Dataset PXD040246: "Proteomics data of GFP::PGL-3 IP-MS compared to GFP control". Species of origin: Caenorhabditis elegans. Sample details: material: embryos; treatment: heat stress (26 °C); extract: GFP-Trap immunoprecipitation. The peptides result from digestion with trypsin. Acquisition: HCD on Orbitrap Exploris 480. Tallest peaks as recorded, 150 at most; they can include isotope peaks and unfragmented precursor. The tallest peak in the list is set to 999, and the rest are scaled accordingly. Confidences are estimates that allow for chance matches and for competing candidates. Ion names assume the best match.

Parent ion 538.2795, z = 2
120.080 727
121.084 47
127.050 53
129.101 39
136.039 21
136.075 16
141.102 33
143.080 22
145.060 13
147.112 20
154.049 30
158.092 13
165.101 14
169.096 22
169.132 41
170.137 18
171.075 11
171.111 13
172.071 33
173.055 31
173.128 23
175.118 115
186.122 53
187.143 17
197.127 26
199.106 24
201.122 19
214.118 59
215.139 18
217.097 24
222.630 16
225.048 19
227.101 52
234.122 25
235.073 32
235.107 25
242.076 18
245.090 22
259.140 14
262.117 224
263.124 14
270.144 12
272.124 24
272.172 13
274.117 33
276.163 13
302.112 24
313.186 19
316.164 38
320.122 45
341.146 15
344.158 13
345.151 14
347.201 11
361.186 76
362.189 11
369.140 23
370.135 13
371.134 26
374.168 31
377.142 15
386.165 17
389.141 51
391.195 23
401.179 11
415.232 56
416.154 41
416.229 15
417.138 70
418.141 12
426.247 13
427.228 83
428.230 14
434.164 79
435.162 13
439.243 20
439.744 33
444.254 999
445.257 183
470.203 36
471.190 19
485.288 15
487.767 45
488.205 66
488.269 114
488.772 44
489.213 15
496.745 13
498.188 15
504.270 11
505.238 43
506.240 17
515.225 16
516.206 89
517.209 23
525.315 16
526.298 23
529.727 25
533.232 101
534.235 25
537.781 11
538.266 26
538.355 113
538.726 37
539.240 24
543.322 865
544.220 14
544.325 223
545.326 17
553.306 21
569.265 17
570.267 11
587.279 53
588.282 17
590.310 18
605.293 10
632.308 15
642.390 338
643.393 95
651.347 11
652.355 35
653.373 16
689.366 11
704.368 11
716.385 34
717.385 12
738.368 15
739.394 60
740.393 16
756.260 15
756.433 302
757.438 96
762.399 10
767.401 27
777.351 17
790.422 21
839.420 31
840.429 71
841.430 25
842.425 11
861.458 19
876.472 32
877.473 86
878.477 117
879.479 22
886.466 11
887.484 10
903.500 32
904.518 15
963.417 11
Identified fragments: 175.118 -> y1, 276.163 -> y2, 347.201 -> y3, 444.254 -> y4, 543.322 -> y5, 642.390 -> y6, 756.433 -> y7, 903.500 -> y8, 173.055 -> b2, 320.122 -> b3, 434.164 -> b4, 533.232 -> b5, 158.092 -> y1-NH3, 259.140 -> y2-NH3, 426.247 -> y4-H2O, 427.228 -> y4-NH3, 525.315 -> y5-H2O, 526.298 -> y5-NH3, 313.186 -> y6-NH3++, 886.466 -> y8-NH3, 302.112 -> b3-H2O, 416.154 -> b4-H2O, 417.138 -> b4-NH3, 515.225 -> b5-H2O, 516.206 -> b5-NH3, 145.060 -> a2, 505.238 -> a5, 141.102 -> internal PA-CO, 169.096 -> internal PA, 169.132 -> internal VP-CO, 186.122 -> internal NV-CO, 197.127 -> internal VP, 214.118 -> internal NV, 234.122 -> internal FN-CO, 262.117 -> internal FN, 270.144 -> internal PAT, 361.186 -> internal FNV, 377.142 -> internal DFN, 120.080 -> immonium F, 121.084 -> immonium F isotope, 362.189 -> internal FNV isotope, 418.141 -> b4-NH3 isotope, 428.230 -> y4-NH3 isotope, 445.257 -> y4 isotope, 506.240 -> a5 isotope, 517.209 -> b5-NH3 isotope, 534.235 -> b5 isotope, 544.325 -> y5 isotope, 545.326 -> y5 2nd isotope, 643.393 -> y6 isotope, 757.438 -> y7 isotope
Top candidate: GDFNVVPATR 99%
Calculated monoisotopic mass: 1074.5458 Da; Intensity explained: 67%; Cleavages seen: 8 of 9; Species: Caenorhabditis elegans